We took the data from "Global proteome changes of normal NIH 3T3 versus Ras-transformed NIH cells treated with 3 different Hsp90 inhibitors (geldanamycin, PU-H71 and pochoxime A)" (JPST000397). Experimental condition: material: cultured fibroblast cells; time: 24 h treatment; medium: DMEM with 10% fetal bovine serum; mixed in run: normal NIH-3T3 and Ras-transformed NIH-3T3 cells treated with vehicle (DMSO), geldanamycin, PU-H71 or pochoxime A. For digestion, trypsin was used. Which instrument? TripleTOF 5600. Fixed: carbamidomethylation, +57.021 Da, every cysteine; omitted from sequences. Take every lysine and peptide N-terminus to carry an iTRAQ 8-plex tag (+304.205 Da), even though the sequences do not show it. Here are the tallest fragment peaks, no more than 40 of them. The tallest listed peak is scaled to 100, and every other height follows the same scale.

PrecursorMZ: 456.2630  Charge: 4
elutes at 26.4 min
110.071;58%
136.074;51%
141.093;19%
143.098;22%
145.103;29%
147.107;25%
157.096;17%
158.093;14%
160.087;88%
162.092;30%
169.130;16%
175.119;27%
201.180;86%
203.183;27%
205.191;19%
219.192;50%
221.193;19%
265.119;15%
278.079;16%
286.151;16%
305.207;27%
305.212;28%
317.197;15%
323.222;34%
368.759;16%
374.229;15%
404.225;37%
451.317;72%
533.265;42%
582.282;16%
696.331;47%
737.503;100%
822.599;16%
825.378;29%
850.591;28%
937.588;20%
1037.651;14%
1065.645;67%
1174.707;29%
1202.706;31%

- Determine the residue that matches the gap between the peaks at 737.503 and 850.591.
  Difference 113.088, in line with leucine or isoleucine (L/I) (residue mass 113.084).

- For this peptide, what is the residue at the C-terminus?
  Arginine, written R.

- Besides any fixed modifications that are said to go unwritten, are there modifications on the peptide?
  None.

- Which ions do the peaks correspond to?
  175.119: y1 +R; 404.225: y3 +TQ; 533.265: y4 +E; 696.331: y5 +Y; 825.378: y6 +E; 737.503: b1 +K; 850.591: b2 +I; 158.093: y1-NH3; 286.151: y2-NH3; 822.599: a2; 136.074: immonium Y; 305.212: whole tag

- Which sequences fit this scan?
  #1 KIFEYETQR (99%)

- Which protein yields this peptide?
  Emerin (Emd, O08579), residues 37 to 45.